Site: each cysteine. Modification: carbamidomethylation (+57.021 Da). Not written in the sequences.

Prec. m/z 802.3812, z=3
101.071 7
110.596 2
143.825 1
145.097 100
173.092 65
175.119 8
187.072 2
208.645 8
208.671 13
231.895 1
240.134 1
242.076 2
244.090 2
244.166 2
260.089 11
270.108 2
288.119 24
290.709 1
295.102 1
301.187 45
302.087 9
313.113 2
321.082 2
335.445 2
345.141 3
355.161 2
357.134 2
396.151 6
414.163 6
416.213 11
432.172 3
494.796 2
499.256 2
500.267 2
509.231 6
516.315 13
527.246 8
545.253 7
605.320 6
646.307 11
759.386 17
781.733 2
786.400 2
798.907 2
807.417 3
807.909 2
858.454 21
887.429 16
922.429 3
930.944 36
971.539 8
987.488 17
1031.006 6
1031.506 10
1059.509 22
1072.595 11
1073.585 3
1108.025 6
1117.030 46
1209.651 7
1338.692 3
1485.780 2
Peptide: TADGSLSCQFEHTIVITEDGPK
Estimated probability: 99%
Mods: only the fixed ones | Formula: C102H161N27O38S | Theoretical neutral mass: 2404.1217 Da | Mass error: +0.0 ppm | Cleavages seen: 19 of 21 | From protein: Methionine aminopeptidase (map, A0A3Q8CDX8) | Organism: Liquorilactobacillus hordei | Precursor neutral mass: 2404.122 Da
Peak labels:
- y_2, 244.166
- y_3, 301.187
- y_4, 416.213
- y_6, 646.307
- y_7, 759.386
- y_8, 858.454
- y_9, 971.539
- y_10, 1072.595
- y_11, 1209.651
- y_11²⁺, 605.320
- y_12, 1338.692
- y_13, 1485.780
- y_14²⁺, 807.417
- y_15²⁺, 887.429
- y_17²⁺, 987.488
- y_18²⁺, 1031.006
- y_19²⁺, 1059.509
- y_20²⁺, 1117.030
- b_2, 173.092
- b_3, 288.119
- b_4, 345.141
- b_5, 432.172
- b_6, 545.253
- b_17²⁺, 930.944
- y_14-NH3²⁺, 798.907
- y_20-H2O²⁺, 1108.025
- b_3-H2O, 270.108
- b_5-H2O, 414.163
- b_6-H2O, 527.246
- b_17-NH3²⁺, 922.429
- a_2, 145.097
- internal AD, 187.072
- internal DGS-H2O, 242.076
- internal DGS, 260.089
- immonium Q, 101.071
- y_18²⁺ iso1, 1031.506

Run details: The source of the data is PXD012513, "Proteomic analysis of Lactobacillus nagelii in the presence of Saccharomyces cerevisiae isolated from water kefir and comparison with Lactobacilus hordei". Recorded for this sample: organism: Liquorilactobacillus hordei; strain: TMW 1.1822; material: whole culture cells; treatment: none (single culture); time: 10 hour; medium: water kefir medium. Digestion protease: trypsin. Mass spectrometer: Q Exactive HF. Fragmentation method: HCD.